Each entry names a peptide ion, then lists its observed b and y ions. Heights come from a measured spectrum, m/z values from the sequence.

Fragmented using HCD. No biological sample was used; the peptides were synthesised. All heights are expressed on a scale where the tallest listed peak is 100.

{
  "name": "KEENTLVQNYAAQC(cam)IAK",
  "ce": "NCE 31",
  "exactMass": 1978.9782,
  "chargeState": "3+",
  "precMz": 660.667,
  "ions": [[147.113, 13, "y1"], [218.150, 16, "y2"], [251.119, 1, "b4++"], [258.145, 3, "b2"], [331.234, 7, "y3"], [345.684, 2, "y6++"], [358.185, 8, "b6++"], [387.187, 3, "b3"], [407.719, 7, "b7++"], [462.734, 3, "y8++"], [471.748, 3, "b8++"], [491.265, 24, "y4"], [501.230, 5, "b4"], [519.755, 1, "y9++"], [528.770, 8, "b9++"], [602.278, 45, "b5"], [610.301, 14, "b10++"], [619.323, 23, "y5"], [645.820, 1, "b11++"], [690.360, 82, "y6"], [715.362, 62, "b6"], [761.397, 100, "y7"], [797.406, 8, "y14++"], [814.430, 50, "b7"], [924.461, 29, "y8"], [926.449, 5, "y16++"], [942.489, 18, "b8"], [1038.504, 25, "y9"], [1056.532, 21, "b9"], [1166.562, 6, "y10"]]
}

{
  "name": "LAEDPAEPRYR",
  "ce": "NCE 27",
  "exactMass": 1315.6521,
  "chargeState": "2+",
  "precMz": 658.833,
  "ions": [[175.119, 2, "y1"], [185.128, 2, "b2"], [429.198, 2, "b4"], [444.738, 100, "y7++"], [502.251, 7, "y8++"], [566.773, 2, "y9++"], [591.336, 8, "y4"], [602.291, 2, "y10++"], [726.330, 3, "b7"], [888.469, 2, "y7"]]
}

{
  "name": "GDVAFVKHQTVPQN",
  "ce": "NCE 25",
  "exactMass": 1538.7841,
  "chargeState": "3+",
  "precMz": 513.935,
  "ions": [[133.061, 81, "y1"], [173.056, 12, "b2"], [261.119, 3, "y2"], [272.124, 18, "b3"], [343.161, 8, "b4"], [358.172, 21, "y3"], [490.230, 6, "b5"], [542.283, 14, "b10++"], [589.298, 5, "b6"], [591.817, 68, "b11++"], [599.322, 6, "y10++"], [634.841, 17, "y11++"], [640.343, 27, "b12++"], [684.375, 6, "y12++"], [704.373, 100, "b13++"], [1182.627, 8, "b11"]]
}

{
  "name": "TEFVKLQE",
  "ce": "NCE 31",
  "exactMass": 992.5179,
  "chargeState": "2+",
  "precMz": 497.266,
  "ions": [[148.060, 20, "y1"], [231.098, 100, "b2"], [276.119, 6, "y2"], [378.166, 11, "b3"], [382.221, 4, "y6++"], [389.203, 7, "y3"], [477.234, 4, "b4"], [517.298, 37, "y4"], [616.366, 48, "y5"], [718.413, 3, "b6"], [763.435, 91, "y6"], [846.472, 3, "b7"], [892.477, 4, "y7"]]
}